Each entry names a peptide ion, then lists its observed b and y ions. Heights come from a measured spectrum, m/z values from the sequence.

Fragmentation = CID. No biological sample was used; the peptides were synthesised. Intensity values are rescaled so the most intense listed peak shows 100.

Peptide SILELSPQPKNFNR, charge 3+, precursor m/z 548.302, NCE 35
  productMz 201.12, ab 21, id b2
  productMz 314.21, ab 12, id b3
  productMz 388.21, ab 4, id y6++
  productMz 500.77, ab 33, id y8++
  productMz 556.33, ab 6, id b5
  productMz 600.83, ab 96, id y10++
  productMz 643.37, ab 6, id b6
  productMz 665.35, ab 50, id y11++
  productMz 721.89, ab 100, id y12++
  productMz 775.42, ab 12, id y6

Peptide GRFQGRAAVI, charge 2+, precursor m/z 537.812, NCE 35
  productMz 214.13, ab 9, id b2
  productMz 231.17, ab 9, id y2
  productMz 351.69, ab 20, id b6++
  productMz 357.72, ab 4, id y7++
  productMz 361.20, ab 4, id b3
  productMz 373.24, ab 9, id y4
  productMz 387.21, ab 7, id b7++
  productMz 422.73, ab 26, id b8++
  productMz 431.25, ab 13, id y8++
  productMz 472.26, ab 100, id b9++
  productMz 489.26, ab 9, id b4
  productMz 509.30, ab 11, id y9++
  productMz 529.35, ab 46, id y5
  productMz 586.37, ab 13, id y6
  productMz 714.43, ab 11, id y7
  productMz 773.42, ab 4, id b7
  productMz 861.49, ab 33, id y8
  productMz 943.52, ab 9, id b9

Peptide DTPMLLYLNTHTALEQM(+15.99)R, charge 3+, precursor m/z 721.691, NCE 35
  productMz 450.21, ab 2, id y3
  productMz 558.26, ab 2, id b5
  productMz 579.26, ab 5, id y4
  productMz 608.79, ab 4, id y10++
  productMz 650.32, ab 100, id b11++
  productMz 665.33, ab 5, id y11++
  productMz 671.34, ab 4, id b6
  productMz 692.34, ab 9, id y5
  productMz 700.85, ab 3, id b12++
  productMz 736.37, ab 4, id b13++
  productMz 746.86, ab 16, id y12++
  productMz 792.91, ab 4, id b14++
  productMz 803.41, ab 15, id y13++
  productMz 834.41, ab 1, id b7
  productMz 857.43, ab 4, id b15++
  productMz 859.95, ab 7, id y14++
  productMz 925.47, ab 3, id y15++
  productMz 947.49, ab 2, id b8
  productMz 973.99, ab 22, id y16++

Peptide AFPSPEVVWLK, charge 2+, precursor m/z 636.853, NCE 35
  productMz 219.11, ab 1, id b2
  productMz 527.80, ab 100, id y9++
  productMz 870.51, ab 4, id y7
  productMz 1054.59, ab 10, id y9